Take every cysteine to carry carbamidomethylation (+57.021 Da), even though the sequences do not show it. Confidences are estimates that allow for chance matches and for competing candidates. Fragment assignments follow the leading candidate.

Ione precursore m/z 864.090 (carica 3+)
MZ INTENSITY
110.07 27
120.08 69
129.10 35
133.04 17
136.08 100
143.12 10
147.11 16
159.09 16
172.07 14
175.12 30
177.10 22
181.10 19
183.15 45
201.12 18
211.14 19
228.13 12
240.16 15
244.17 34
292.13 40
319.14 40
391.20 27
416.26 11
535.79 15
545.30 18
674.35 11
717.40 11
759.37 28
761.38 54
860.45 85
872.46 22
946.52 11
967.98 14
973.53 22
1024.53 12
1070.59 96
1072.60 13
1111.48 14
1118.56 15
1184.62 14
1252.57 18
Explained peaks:
mz,ion
175.12,y1 +R
416.26,y3 +QI
545.30,y4 +E
674.35,y5 +E
761.38,y6 +S
860.45,y7 +V
973.53,y8 +I
1070.59,y9 +P
535.79,y9 2+
1184.62,y10 +N
292.13,b2 +YQ
391.20,b3 +V
717.40,b6 +VNI
183.15,int. PI-CO
211.14,int. PI
228.13,int. QV
133.04,immonium C(cam)
136.08,immonium Y
Proposed peptides:
#1 YQVVNICDDEGLNPIVSEEQIR, firm
Bond coverage: 12 of 21 | Source protein: Pappalysin-2 (PAPPA2, Q9BXP8) | Protein's organism: Homo sapiens

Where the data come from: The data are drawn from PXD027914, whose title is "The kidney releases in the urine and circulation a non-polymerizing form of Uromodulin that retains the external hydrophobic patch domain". Organism of origin: Homo sapiens. Recorded for this sample: material: urine; method: Orbitrap Exploris 480, FAIMS 3 compensation voltages, 180 min gradient. The digestion used trypsin. Precursor fragmentation: HCD.